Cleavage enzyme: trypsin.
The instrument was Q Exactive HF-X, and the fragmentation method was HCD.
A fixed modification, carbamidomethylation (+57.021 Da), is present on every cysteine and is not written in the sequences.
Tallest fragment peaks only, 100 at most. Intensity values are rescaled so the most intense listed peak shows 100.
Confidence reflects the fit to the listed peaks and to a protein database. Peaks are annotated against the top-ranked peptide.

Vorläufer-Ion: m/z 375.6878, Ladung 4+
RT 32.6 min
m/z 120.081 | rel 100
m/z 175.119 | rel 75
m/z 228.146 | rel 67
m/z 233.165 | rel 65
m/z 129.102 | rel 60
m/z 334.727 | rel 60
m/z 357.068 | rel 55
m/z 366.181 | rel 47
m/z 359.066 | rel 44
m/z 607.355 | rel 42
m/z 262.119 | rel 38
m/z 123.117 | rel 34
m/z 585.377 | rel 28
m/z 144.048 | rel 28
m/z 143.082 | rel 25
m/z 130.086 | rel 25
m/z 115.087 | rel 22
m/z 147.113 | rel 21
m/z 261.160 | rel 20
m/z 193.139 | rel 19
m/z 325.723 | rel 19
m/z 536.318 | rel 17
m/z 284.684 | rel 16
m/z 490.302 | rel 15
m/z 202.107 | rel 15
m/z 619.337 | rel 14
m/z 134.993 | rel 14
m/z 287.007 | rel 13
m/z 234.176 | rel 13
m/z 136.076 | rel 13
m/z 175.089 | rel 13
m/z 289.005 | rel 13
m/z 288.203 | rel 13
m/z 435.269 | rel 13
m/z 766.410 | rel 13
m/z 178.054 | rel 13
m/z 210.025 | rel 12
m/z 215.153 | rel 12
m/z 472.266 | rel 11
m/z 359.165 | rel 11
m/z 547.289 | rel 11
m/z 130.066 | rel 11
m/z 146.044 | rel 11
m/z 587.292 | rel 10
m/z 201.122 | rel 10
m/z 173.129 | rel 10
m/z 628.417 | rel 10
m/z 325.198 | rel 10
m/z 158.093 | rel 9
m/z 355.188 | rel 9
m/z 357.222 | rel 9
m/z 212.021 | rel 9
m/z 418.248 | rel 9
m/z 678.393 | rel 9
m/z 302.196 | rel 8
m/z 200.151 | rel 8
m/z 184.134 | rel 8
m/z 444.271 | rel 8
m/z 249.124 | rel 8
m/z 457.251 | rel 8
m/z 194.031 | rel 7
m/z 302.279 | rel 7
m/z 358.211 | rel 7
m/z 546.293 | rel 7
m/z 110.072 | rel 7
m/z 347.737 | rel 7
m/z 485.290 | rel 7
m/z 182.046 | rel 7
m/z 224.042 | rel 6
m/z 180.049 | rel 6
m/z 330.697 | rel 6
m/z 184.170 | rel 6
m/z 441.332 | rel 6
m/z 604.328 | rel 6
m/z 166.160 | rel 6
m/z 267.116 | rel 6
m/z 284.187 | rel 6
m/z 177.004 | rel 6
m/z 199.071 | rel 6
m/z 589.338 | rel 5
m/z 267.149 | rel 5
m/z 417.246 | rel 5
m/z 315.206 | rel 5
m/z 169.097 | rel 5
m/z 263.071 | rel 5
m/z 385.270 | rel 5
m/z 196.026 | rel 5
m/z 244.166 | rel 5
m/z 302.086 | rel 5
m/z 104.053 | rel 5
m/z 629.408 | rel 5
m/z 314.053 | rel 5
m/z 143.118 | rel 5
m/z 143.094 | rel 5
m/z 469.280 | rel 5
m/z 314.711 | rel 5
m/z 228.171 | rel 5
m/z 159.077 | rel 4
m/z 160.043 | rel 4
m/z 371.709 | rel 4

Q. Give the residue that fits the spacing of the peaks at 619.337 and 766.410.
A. Here the gap is 147.073, a match for phenylalanine (F) with its residue mass of 147.068.

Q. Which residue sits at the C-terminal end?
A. Lysine (K).

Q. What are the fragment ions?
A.
147.113	y1 +K
490.302	y5
619.337	y6 +E
766.410	y7 +F
228.146	b2 +RA
325.198	b3 +P
472.266	b4 +F
587.292	b5 +D
129.102	y1-18
130.086	y1-17
200.151	a2
444.271	a4
104.053	imm. M
120.081	imm. F

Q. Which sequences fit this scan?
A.
  RAPFDM(ox)FEGGTKK (confidence 0.99)

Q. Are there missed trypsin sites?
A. The enzyme failed to cut after R1 and K12, giving a count of 2.

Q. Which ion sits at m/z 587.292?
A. m/z 587.292 is due to b5, that is, the first 5 residues (RAPFD), charge 1+.

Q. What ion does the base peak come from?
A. The ion imm. F accounts for m/z 120.081: the immonium ion of phenylalanine.